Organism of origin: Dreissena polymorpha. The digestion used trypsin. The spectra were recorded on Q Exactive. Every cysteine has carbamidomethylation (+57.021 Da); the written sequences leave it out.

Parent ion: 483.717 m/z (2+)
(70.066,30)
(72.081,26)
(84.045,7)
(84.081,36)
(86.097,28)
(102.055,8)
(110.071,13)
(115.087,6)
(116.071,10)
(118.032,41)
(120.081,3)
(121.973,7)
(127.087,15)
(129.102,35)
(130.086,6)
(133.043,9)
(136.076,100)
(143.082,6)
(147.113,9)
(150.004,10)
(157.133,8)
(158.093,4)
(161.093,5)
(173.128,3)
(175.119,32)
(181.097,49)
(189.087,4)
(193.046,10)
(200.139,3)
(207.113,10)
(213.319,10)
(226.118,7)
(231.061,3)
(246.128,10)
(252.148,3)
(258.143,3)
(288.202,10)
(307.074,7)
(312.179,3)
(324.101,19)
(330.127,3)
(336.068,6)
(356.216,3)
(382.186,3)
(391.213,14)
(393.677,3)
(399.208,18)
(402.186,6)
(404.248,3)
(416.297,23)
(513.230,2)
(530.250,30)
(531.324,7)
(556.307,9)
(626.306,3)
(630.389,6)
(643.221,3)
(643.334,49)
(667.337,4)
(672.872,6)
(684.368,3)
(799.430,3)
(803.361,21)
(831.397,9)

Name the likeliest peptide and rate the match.
YCLMSHR
Match probability: 0.99

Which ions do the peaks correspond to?
immonium L/I 86.097
immonium H 110.071
immonium C(cam) 133.043
immonium Y 136.076
y1-NH3 158.093
y1 175.119
y2 312.179
b2 324.101
y3-NH3 382.186
y6-NH3++ 393.677
y3 399.208
y6++ 402.186
y4 530.250
y5-NH3 626.306
y5 643.334
y6 803.361